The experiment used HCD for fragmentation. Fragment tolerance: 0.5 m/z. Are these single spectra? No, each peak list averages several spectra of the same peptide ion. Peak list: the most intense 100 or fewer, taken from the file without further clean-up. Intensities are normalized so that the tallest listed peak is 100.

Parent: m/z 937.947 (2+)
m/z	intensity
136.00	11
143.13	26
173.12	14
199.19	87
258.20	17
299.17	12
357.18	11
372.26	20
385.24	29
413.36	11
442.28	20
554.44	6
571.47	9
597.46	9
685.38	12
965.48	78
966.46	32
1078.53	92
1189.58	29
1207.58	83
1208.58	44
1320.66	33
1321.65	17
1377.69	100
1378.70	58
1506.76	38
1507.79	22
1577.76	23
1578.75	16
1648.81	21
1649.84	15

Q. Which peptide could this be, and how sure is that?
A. LLAAEGLELDTDEDENK (0.99)

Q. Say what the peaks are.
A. 1377.69 y12, 1078.53 y9, 199.19 a2, 1207.58 y10, 965.48 y8, 1378.70 y12 13C, 1208.58 y10 13C, 1506.76 y13, 1320.66 y11, 966.46 y8 13C, 1189.58 y10-H2O, 1577.76 y14, 1507.79 y13 13C, 1648.81 y15, 372.26 y3-H2O, 1321.65 y11 13C, 1578.75 y14 13C, 1649.84 y15 13C

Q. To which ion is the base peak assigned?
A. m/z 1377.69 is labelled y12, which refers to the last 12 residues (GLELDTDEDENK), charge 1+.

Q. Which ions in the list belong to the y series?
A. y8, y9, y10, y11, y12, y13, y14 and y15.

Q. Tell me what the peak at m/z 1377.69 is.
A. At m/z 1377.69 the ion is y12, which denotes the last 12 residues (GLELDTDEDENK), charge 1+.